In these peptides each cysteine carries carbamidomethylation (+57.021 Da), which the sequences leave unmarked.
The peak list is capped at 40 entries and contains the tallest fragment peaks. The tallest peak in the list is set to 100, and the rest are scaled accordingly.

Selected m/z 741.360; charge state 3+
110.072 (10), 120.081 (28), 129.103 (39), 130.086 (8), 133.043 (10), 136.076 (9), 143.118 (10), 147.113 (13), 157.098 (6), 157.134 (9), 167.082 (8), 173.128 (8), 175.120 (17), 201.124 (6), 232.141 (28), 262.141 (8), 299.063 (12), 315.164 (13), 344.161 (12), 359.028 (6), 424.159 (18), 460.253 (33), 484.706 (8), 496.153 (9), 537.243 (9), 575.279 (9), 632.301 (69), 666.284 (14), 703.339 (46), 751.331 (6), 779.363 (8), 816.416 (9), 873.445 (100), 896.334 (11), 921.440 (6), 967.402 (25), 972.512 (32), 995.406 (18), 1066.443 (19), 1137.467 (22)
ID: STCM(ox)PVM(ox)GVAAIVGLAGDVEGR
Conf.: very high, 99%
Close rivals: -
Share of listed intensity explained: 70%
Cleavages seen: 14 of 21
Assigned peaks: internal GV-CO = 129.103; immonium C(cam) = 133.043; internal GV = 157.098; y1 = 175.120; y2 = 232.141; y3-NH3 = 344.161; y4 = 460.253; b4 = 496.153; y5 = 575.279; y6 = 632.301; y7 = 703.339; y8 = 816.416; y9 = 873.445; b8 = 896.334; a9 = 967.402; y10 = 972.512; b9 = 995.406; b10 = 1066.443; b11 = 1137.467

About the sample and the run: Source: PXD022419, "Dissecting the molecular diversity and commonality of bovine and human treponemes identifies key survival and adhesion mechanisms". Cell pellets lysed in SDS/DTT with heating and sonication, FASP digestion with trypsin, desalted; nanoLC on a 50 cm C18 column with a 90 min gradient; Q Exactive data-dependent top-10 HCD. Conditions of this sample: organism: Treponema sp. T19; material: cell pellet. Digestion enzyme: trypsin. Mass spectrometer used: Q Exactive.